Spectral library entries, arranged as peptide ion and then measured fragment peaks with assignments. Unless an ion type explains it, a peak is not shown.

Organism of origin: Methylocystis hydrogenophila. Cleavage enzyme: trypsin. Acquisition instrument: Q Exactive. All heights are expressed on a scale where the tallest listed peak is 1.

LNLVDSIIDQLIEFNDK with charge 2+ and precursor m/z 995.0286
Masse 147.11, Int. 0.05 "y1"
Masse 200.14, Int. 0.10 "a2"
Masse 211.11, Int. 0.08 "b2-NH3"
Masse 228.13, Int. 1.00 "b2"
Masse 262.14, Int. 0.16 "y2"
Masse 327.20, Int. 0.08 "int(NLV)"
Masse 328.19, Int. 0.08 "int(LVD)"
Masse 341.22, Int. 0.58 "b3"
Masse 357.18, Int. 0.06 "int(IDQ)"
Masse 412.29, Int. 0.06 "a4"
Masse 440.28, Int. 0.07 "b4"
Masse 470.26, Int. 0.09 "int(IIDQ)"
Masse 624.33, Int. 0.06 "b6-H2O"
Masse 625.31, Int. 0.05 "b6-NH3"
Masse 635.27, Int. 0.06 "y5-NH3"
Masse 642.35, Int. 0.06 "b6"
Masse 765.38, Int. 0.04 "y6"
Masse 1121.54, Int. 0.05 "y9"
Masse 1234.64, Int. 0.08 "y10"
Masse 1532.75, Int. 0.04 "y13-NH3"
Masse 1549.78, Int. 0.05 "y13"
Reliability: 99%

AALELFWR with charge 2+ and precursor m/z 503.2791
Masse 86.10, Int. 1.00 "immonium L/I"
Masse 102.06, Int. 0.02 "immonium E"
Masse 115.09, Int. 0.34 "a2"
Masse 120.08, Int. 0.07 "immonium F"
Masse 143.08, Int. 0.29 "b2"
Masse 157.13, Int. 0.11 "int(AL-CO)"
Masse 158.09, Int. 0.01 "y1-NH3"
Masse 159.09, Int. 0.03 "immonium W"
Masse 175.12, Int. 0.15 "y1"
Masse 185.13, Int. 0.07 "int(AL)"
Masse 215.14, Int. 0.18 "int(LE-CO)"
Masse 243.13, Int. 0.25 "int(LE)"
Masse 256.17, Int. 0.14 "b3"
Masse 314.17, Int. 0.05 "int(ALE)"
Masse 334.16, Int. 0.02 "int(FW)"
Masse 344.17, Int. 0.06 "y2-NH3"
Masse 356.22, Int. 0.02 "int(LEL)"
Masse 357.22, Int. 0.03 "a4"
Masse 361.20, Int. 0.11 "y2"
Masse 385.21, Int. 0.04 "b4"
Masse 432.24, Int. 0.02 "y6²⁺"
Masse 491.24, Int. 0.02 "y3-NH3"
Masse 508.27, Int. 0.31 "y3"
Masse 621.35, Int. 0.62 "y4"
Masse 732.38, Int. 0.06 "y5-H2O"
Masse 750.39, Int. 0.63 "y5"
Masse 863.48, Int. 0.32 "y6"
Masse 934.52, Int. 0.05 "y7"
Reliability: 99%

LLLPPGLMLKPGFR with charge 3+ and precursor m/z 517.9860
Masse 120.08, Int. 0.01 "immonium F"
Masse 155.08, Int. 0.04 "int(PG)"
Masse 175.12, Int. 0.03 "y1"
Masse 195.11, Int. 0.01 "int(PP)"
Masse 199.18, Int. 0.45 "a2"
Masse 227.18, Int. 0.37 "b2"
Masse 238.63, Int. 0.03 "y4²⁺"
Masse 252.13, Int. 0.01 "int(PPG)"
Masse 268.17, Int. 0.05 "int(PGL)"
Masse 340.26, Int. 0.01 "b3"
Masse 365.22, Int. 0.03 "int(LPPG)"
Masse 399.21, Int. 0.03 "int(PGLM)"
Masse 404.90, Int. 0.11 "y11³⁺"
Masse 424.74, Int. 0.01 "y7²⁺"
Masse 459.24, Int. 0.01 "y4-NH3"
Masse 476.26, Int. 0.18 "y4"
Masse 481.29, Int. 0.02 "y8²⁺"
Masse 496.26, Int. 0.02 "int(PPGLM)"
Masse 509.80, Int. 0.04 "y9²⁺"
Masse 512.29, Int. 0.02 "int(PGLML)"
Masse 558.32, Int. 0.47 "y10²⁺"
Masse 604.36, Int. 0.06 "y5"
Masse 606.85, Int. 1.00 "y11²⁺"
Masse 609.34, Int. 0.04 "int(PPGLML)"
Masse 640.39, Int. 0.02 "int(PGLMLK)"
Masse 663.39, Int. 0.06 "y12²⁺"
Masse 717.44, Int. 0.08 "y6"
Masse 848.48, Int. 0.08 "y7"
Masse 961.56, Int. 0.02 "y8"
Masse 1018.59, Int. 0.06 "y9"
Masse 1115.64, Int. 0.23 "y10"
Reliability: 99%

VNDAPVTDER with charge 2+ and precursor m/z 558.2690
Masse 87.06, Int. 0.02 "immonium N"
Masse 88.04, Int. 0.01 "immonium D"
Masse 141.10, Int. 0.01 "int(AP-CO)"
Masse 158.09, Int. 0.01 "y1-NH3"
Masse 169.10, Int. 0.07 "int(AP)"
Masse 169.13, Int. 0.02 "int(PV-CO)"
Masse 175.12, Int. 0.10 "y1"
Masse 186.12, Int. 0.05 "a2"
Masse 197.09, Int. 0.10 "b2-NH3"
Masse 197.13, Int. 0.03 "int(PV)"
Masse 214.12, Int. 0.21 "b2"
Masse 230.08, Int. 0.11 "int(ND)"
Masse 301.11, Int. 0.11 "int(NDA)"
Masse 304.16, Int. 0.26 "y2"
Masse 311.13, Int. 0.01 "b3-H2O"
Masse 312.12, Int. 0.07 "b3-NH3"
Masse 329.15, Int. 0.41 "b3"
Masse 349.67, Int. 0.01 "y6-H2O²⁺"
Masse 358.68, Int. 0.13 "y6²⁺"
Masse 372.19, Int. 0.03 "a4"
Masse 382.17, Int. 0.01 "b4-H2O"
Masse 383.15, Int. 0.04 "b4-NH3"
Masse 394.20, Int. 0.02 "y7²⁺"
Masse 400.18, Int. 0.06 "b4"
Masse 413.20, Int. 0.02 "int(PVTD)"
Masse 419.19, Int. 0.02 "y3"
Masse 520.24, Int. 0.08 "y4"
Masse 619.30, Int. 0.06 "y5"
Masse 698.35, Int. 0.01 "y6-H2O"
Masse 699.33, Int. 0.03 "y6-NH3"
Masse 716.36, Int. 1.00 "y6"
Masse 787.39, Int. 0.21 "y7"
Masse 902.42, Int. 0.30 "y8"
Masse 1016.46, Int. 0.08 "y9"
Reliability: 99%